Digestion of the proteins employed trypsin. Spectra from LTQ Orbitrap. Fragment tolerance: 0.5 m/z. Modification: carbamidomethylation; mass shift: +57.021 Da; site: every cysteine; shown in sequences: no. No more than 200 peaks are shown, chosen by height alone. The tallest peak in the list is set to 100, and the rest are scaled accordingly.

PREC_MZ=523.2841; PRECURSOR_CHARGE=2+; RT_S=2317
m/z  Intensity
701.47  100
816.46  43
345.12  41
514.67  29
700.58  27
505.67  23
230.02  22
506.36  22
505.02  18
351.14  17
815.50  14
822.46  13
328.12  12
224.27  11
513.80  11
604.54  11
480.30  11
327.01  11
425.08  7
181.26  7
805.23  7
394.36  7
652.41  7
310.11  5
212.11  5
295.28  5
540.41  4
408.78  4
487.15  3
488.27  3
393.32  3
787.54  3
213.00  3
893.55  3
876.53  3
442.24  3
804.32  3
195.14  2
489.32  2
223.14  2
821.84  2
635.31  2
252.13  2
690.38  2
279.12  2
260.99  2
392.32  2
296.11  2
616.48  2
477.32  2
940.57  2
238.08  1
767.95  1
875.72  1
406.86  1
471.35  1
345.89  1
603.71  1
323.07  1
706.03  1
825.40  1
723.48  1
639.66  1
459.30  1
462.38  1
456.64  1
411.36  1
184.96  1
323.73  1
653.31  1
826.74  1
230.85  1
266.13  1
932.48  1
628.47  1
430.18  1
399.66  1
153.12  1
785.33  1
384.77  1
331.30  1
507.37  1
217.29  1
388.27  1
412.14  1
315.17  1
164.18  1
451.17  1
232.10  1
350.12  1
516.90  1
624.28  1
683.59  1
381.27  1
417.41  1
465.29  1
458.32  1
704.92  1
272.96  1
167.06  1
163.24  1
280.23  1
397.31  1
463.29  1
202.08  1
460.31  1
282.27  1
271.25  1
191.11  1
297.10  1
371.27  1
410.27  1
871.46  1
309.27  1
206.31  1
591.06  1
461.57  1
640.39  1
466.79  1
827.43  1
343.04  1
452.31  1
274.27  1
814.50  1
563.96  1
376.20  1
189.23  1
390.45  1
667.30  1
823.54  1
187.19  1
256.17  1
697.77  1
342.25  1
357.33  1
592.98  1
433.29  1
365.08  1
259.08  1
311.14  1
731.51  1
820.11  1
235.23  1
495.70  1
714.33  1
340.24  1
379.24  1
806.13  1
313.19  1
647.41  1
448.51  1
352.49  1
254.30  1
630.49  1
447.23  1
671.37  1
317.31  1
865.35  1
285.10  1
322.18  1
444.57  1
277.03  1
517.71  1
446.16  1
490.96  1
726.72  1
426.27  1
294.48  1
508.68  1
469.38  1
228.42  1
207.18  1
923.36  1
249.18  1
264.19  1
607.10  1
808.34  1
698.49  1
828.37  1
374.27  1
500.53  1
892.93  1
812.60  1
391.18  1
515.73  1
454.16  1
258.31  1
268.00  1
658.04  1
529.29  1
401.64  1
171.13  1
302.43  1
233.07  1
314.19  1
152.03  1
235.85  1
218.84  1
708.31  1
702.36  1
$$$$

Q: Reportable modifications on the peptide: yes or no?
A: Yes. The peptide carries the following: a heavy SILAC label on K10.

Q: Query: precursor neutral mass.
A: The m/z less the proton mass (1.00728), all multiplied by 2, is 1044.554 Da.

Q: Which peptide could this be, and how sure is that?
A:
1) DNDPPIAVAK[Label:13C(6)] (prob. 99%)

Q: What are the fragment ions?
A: 212.11 (b2-H2O), 224.27 (y2), 230.02 (b2), 327.01 (b3-H2O), 328.12 (b3-NH3), 345.12 (b3), 351.14 (y7(2+)), 394.36 (y4), 408.78 (y8(2+)), 425.08 (b4-NH3), 426.27 (b4-NH3 13C), 442.24 (b4), 514.67 (prec-H2O(2+)), 604.54 (y6), 652.41 (b6), 653.31 (b6 13C), 701.47 (y7), 702.36 (y7 13C), 816.46 (y8), 822.46 (b8), 823.54 (b8 13C), 876.53 (b9-NH3), 893.55 (b9)

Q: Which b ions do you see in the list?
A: b2, b3, b4, b6, b8 and b9.

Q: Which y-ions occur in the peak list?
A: y2, y4, y6, y7 and y8.

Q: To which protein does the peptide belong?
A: Protein disulfide-isomerase A4 (Pdia4, P08003), residues 103 to 112.

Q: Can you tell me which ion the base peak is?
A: Assignment for m/z 701.47: y7, i.e. the last 7 residues (PPIAVAK), charge 1+.